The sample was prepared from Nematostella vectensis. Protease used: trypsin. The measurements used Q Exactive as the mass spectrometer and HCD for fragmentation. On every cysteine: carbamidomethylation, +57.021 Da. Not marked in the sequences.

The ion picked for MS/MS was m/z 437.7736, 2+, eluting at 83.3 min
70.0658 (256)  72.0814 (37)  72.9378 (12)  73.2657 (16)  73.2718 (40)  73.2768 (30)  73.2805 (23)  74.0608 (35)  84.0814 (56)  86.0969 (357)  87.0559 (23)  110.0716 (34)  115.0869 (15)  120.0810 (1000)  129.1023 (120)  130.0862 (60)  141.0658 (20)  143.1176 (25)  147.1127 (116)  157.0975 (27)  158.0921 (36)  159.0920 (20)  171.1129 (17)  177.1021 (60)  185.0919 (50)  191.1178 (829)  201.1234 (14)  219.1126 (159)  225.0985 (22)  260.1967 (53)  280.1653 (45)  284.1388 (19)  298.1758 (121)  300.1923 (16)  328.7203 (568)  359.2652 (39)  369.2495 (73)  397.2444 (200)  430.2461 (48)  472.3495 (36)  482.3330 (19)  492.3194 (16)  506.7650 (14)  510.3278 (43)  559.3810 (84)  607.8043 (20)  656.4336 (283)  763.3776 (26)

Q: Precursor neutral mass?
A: Subtract 1.00728 from the m/z and multiply the result by 2: 873.533 Da.

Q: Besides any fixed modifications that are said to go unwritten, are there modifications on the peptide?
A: Modifications to report: none.

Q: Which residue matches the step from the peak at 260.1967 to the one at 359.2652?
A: A difference of 99.0685 is observed; it matches valine (V), residue mass 99.0684.

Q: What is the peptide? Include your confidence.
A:
1) AFPSLVIK	secure

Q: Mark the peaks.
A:
70.07,immonium P
72.08,immonium V
84.08,immonium K-17
86.10,immonium L/I
120.08,immonium F
129.10,y1-18
130.09,y1-17
147.11,y1
157.10,int. PS-28
185.09,int. PS
191.12,a2
201.12,int. SL
219.11,b2
260.20,y2
280.17,int. PSL-18
298.18,int. PSL
300.19,int. SLV
328.72,y6^2+
359.27,y3
397.24,int. PSLV
472.35,y4
510.33,int. PSLVI
559.38,y5
656.43,y6

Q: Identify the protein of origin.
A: Thymidylate synthase (NEMVEDRAFT_v1g227987, A7RH38), residues 268 to 275.

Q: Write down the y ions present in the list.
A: y1, y2, y3, y4, y5 and y6.